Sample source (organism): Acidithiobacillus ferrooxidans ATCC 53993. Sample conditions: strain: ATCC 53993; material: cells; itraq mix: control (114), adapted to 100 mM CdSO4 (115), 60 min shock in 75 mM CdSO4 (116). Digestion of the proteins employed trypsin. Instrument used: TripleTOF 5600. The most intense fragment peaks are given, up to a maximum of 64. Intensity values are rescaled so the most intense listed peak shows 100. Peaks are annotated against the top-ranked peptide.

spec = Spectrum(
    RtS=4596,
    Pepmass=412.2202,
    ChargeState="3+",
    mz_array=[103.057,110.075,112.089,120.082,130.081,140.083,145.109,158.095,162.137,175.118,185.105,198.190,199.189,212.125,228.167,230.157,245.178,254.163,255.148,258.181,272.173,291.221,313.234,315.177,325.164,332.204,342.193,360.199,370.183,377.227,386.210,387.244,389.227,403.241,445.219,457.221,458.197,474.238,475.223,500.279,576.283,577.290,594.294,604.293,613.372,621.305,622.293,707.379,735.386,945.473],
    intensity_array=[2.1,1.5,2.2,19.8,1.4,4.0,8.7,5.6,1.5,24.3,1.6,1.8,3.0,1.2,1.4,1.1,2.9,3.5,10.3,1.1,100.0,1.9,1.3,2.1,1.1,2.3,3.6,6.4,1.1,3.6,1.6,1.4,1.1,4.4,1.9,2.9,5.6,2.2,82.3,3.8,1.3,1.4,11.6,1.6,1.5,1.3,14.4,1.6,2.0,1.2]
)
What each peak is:
| m/z | ion |
|---|---|
| 120.08 | imm(F) |
| 145.11 | whole tag |
| 158.10 | y1-17 |
| 175.12 | y1 |
| 245.18 | a1 |
| 255.15 | y2-17 |
| 272.17 | y2 |
| 332.20 | a2 |
| 342.19 | b2-18 |
| 360.20 | b2 |
| 457.22 | b3-18 |
| 458.20 | b3-17 |
| 475.22 | b3 |
| 500.28 | y4 |
| 604.29 | b4-18 |
| 613.37 | y5 |
| 622.29 | b4 |
| 707.38 | a5 |
| 735.39 | b5 |
| 945.47 | b7-18 |
Best hit: [iTRAQ4plex]-QSDFLLDPR - 99%
Modifications: an iTRAQ 4-plex tag on the N-terminus
Formula: C52[13C]3H87N14[15N]O17
Monoisotopic mass: 1233.6475 Da
Mass error: -7.1 ppm
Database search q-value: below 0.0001
Organism: Acidithiobacillus ferrooxidans